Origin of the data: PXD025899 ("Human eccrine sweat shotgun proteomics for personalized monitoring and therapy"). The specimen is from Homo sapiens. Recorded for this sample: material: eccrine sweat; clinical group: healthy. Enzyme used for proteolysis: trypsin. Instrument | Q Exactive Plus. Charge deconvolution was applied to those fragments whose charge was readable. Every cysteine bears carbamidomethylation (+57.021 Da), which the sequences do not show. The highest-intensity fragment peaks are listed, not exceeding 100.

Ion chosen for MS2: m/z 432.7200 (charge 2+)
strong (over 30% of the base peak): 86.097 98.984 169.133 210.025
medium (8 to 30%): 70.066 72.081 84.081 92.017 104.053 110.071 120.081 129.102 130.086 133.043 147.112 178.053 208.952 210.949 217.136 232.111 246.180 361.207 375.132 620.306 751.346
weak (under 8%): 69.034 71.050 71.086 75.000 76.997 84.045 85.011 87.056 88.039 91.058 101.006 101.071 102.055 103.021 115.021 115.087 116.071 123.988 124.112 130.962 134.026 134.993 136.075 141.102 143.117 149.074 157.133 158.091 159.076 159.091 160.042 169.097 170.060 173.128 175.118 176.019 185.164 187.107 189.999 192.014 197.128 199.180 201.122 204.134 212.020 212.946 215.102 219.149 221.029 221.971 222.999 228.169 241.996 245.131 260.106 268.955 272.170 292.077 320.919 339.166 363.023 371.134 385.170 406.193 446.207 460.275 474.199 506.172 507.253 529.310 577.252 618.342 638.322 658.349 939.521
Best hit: LMCVDVK [probable, 95%]
Modified residues: only the fixed ones | Calculated mass: 863.4245 Da | Share of listed intensity explained: 42% | Protein's organism: Homo sapiens | Peptide ends: one end was not made by the enzyme | Stretches of unproven order: none
What each peak is:
147.11 y1
246.18 y2
361.21 y3
460.28 y4
620.31 y5
751.35 y6
245.13 b2
129.10 y1-H2O
130.09 y1-NH3
228.17 y2-H2O
217.14 a2
375.13 int CVD
474.20 int CVDV
506.17 int MCVD
72.08 immonium V
84.08 immonium K-NH3
86.10 immonium L/I
88.04 immonium D
104.05 immonium M
133.04 immonium C(cam)